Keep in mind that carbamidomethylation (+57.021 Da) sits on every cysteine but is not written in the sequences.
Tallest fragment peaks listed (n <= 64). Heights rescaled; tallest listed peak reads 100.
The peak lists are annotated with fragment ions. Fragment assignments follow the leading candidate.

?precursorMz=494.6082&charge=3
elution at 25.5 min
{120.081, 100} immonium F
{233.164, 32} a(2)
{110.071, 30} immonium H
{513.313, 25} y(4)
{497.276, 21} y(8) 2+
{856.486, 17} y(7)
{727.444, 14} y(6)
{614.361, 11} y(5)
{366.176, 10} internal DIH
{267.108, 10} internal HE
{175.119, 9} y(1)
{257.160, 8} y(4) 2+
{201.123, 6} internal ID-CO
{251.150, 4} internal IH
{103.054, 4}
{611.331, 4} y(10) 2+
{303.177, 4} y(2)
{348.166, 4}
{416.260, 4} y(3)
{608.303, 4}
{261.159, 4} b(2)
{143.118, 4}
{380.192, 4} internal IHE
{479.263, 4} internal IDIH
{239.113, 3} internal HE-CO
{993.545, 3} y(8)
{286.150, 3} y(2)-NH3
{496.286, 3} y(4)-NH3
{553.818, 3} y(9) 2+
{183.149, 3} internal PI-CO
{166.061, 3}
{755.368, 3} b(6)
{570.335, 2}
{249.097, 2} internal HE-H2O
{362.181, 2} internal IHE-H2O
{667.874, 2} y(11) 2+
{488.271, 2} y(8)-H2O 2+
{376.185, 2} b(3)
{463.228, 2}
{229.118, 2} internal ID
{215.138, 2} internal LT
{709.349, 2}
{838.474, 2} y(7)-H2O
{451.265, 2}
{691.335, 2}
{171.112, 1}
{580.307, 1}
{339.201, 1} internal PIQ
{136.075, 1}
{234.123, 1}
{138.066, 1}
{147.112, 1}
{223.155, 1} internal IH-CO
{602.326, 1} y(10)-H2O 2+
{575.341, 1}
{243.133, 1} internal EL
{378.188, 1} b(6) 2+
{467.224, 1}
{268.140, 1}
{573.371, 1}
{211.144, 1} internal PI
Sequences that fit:
1. FIDIHELTPIQR - firm
Chemical formula: C68H108N18O19 | Calculated monoisotopic mass: 1480.8038 Da | Share of listed intensity explained: 90% | Backbone bonds with an ion: 11 of 11 | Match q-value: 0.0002 | Source protein: Protein-arginine kinase (mcsB, A3DGD2) | Location: 63-74 | Observed mass: 1480.803 Da

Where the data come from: Conditions of this sample: organism: SEM1b microbial consortium (Ruminiclostridium thermocellum, Coprothermobacter proteolyticus, Methanothermobacter thermautotrophicus and others); material: cells from culture; medium: spruce cellulose medium; time: 18 h. Digestion was done with trypsin. Acquired on Q Exactive with HCD.